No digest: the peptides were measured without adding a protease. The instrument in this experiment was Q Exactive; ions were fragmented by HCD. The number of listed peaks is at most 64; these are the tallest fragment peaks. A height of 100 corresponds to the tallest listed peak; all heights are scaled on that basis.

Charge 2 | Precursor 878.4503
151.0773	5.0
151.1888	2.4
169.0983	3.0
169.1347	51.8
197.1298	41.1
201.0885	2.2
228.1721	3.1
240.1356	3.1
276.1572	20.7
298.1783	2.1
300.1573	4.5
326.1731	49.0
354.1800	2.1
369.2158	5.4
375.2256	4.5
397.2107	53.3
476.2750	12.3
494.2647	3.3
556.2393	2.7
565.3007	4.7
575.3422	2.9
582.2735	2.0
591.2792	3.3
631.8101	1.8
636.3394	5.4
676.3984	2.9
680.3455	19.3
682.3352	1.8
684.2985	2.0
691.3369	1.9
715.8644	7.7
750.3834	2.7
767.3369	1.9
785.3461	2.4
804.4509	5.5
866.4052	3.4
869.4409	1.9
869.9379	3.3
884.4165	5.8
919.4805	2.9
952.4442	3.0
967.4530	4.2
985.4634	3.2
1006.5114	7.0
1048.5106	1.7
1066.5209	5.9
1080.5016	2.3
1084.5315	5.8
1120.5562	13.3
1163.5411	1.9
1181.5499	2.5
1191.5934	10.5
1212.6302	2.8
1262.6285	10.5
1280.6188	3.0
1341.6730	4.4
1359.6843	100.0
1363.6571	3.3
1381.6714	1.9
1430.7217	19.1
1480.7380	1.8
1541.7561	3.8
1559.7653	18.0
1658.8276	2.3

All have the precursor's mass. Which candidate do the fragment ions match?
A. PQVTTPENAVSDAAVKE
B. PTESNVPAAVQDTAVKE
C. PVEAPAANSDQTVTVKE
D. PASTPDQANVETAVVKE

Choice C, PVEAPAANSDQTVTVKE. Compare the matched b and y ions: 5 for A, 5 for B, 30 for C and 6 for D.

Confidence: 99%
Identified fragments: y13 = 1359.6843 | b4 = 397.2107 | a2 = 169.1347 | b3 = 326.1731 | b2 = 197.1298 | y2 = 276.1572 | y13++ = 680.3455 | y14 = 1430.7217 | y15 = 1559.7653 | y10 = 1120.5562 | y4 = 476.2750 | y12 = 1262.6285 | y11 = 1191.5934 | y14++ = 715.8644 | y9 = 1006.5114 | y7 = 804.4509 | b7 = 636.3394 | a4 = 369.2158 | b6 = 565.3007 | internal VEA = 300.1573 | y3 = 375.2256 | y13-H2O = 1341.6730 | y15-H2O = 1541.7561 | b5 = 494.2647 | b14-H2O = 1363.6571 | p-NH3++ = 869.9379 | internal VK = 228.1721 | internal APA = 240.1356 | internal AP = 169.0983 | b13 = 1280.6188 | b10 = 952.4442 | y5 = 575.3422 | y8 = 919.4805 | y6 = 676.3984 | internal PAANSD = 556.2393 | b8 = 750.3834 | b12 = 1181.5499 | y16 = 1658.8276 | b11 = 1080.5016 | internal EA = 201.0885 | a3 = 298.1783 | internal PAAN = 354.1800 | b12-H2O = 1163.5411 | p-H2O++ = 869.4409 | b14 = 1381.6714 | b15 = 1480.7380